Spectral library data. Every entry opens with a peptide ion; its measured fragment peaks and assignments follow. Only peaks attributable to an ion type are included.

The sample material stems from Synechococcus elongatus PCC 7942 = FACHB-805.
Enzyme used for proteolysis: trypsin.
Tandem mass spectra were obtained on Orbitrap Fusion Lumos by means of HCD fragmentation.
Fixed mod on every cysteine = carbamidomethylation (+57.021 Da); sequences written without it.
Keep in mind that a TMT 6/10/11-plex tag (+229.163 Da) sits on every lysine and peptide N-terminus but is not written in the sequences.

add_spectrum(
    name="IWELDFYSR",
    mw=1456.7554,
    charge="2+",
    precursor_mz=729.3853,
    peaks=[(112.0870, 6, "imm. R-NH3"), (120.0808, 41, "imm. F"), (136.0758, 40, "imm. Y"), (158.0925, 9, "y1-NH3"), (159.0918, 11, "imm. W"), (175.1191, 40, "y1"), (229.1189, 4, "internal LD"), (230.1705, 100, "cleaved tag"), (245.1246, 16, "y2-NH3"), (251.1027, 3, "internal YS"), (262.1512, 8, "y2"), (315.2596, 36, "a1"), (316.1294, 8, "internal WE"), (343.2545, 40, "b1"), (358.1605, 3, "internal ELD"), (376.1870, 3, "internal LDF"), (408.1879, 8, "y3-NH3"), (425.2148, 5, "y3"), (429.2139, 3, "internal WEL"), (529.3364, 9, "b2"), (544.2413, 5, "internal WELD"), (555.2531, 4, "y4-NH3"), (572.2830, 59, "y4"), (630.3814, 4, "a3"), (658.3762, 23, "b3"), (670.2822, 3, "y5-NH3"), (687.3087, 6, "y5"), (720.3797, 5, "prec-H2O++"), (771.4604, 7, "b4"), (800.3935, 12, "y6"), (886.4877, 52, "b5"), (929.4355, 8, "y7"), (1005.5643, 3, "a6"), (1006.5616, 3, "a6 M+1"), (1033.5560, 13, "b6"), (1115.5160, 32, "y8")]
)
Estimated probability: 99%

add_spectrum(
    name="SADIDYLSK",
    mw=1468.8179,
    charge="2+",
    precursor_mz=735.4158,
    peaks=[(136.0757, 5, "imm. Y"), (230.1704, 100, "cleaved tag"), (289.2079, 9, "a1"), (317.2025, 25, "b1"), (344.1449, 3, "internal DID"), (360.2452, 10, "a2"), (376.2760, 23, "y1"), (388.2396, 12, "b2"), (463.3083, 37, "y2"), (503.2666, 74, "b3"), (576.3921, 18, "y3"), (616.3499, 12, "b4"), (726.4125, 16, "prec-H2O++"), (731.3777, 65, "b5"), (739.4552, 41, "y4"), (854.4829, 20, "y5"), (866.4444, 7, "a6"), (894.4407, 26, "b6"), (967.5655, 22, "y6"), (979.5330, 4, "a7"), (1007.5256, 20, "b7"), (1082.5934, 8, "y7"), (1094.5546, 10, "b8"), (1153.6285, 11, "y8")]
)
Estimated probability: 99%

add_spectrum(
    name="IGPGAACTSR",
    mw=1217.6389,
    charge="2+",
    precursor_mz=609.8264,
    peaks=[(112.0868, 7, "imm. R-NH3"), (133.0430, 9, "imm. C(cam)"), (158.0925, 6, "y1-NH3"), (175.1189, 29, "y1"), (230.1702, 100, "cleaved tag"), (245.1243, 8, "y2-NH3"), (262.1507, 3, "y2"), (315.2593, 29, "a1"), (343.2541, 30, "b1"), (346.1730, 4, "y3-NH3"), (363.1980, 3, "y3"), (400.2757, 12, "b2"), (554.3496, 8, "b4"), (594.2675, 4, "y5"), (597.3906, 3, "a5"), (600.8214, 8, "prec-H2O++"), (625.3871, 17, "b5"), (668.4318, 4, "a6"), (696.4231, 18, "b6"), (722.3250, 4, "y7"), (802.3511, 3, "y8-NH3"), (819.3773, 15, "y8"), (828.4615, 3, "a7"), (856.4550, 9, "b7"), (859.3689, 7, "y9-NH3"), (876.3985, 60, "y9"), (957.4990, 3, "b8")]
)
Estimated probability: 99%

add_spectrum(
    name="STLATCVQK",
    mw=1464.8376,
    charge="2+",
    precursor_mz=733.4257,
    peaks=[(230.1704, 100, "cleaved tag"), (289.2084, 4, "a1"), (317.2024, 14, "b1"), (376.2759, 23, "y1"), (390.2555, 6, "a2"), (418.2503, 16, "b2"), (487.3052, 4, "y2-NH3"), (503.3391, 7, "a3"), (504.3343, 16, "y2"), (531.3336, 15, "b3"), (602.3711, 13, "b4"), (703.4175, 9, "b5"), (724.4194, 10, "prec-H2O++"), (763.4333, 9, "y4"), (835.4529, 4, "a6"), (863.4491, 10, "b6"), (864.4819, 16, "y5"), (935.5184, 14, "y6"), (962.5180, 8, "b7"), (1048.6011, 5, "y7"), (1090.5737, 4, "b8"), (1149.6483, 6, "y8")]
)
Estimated probability: 99%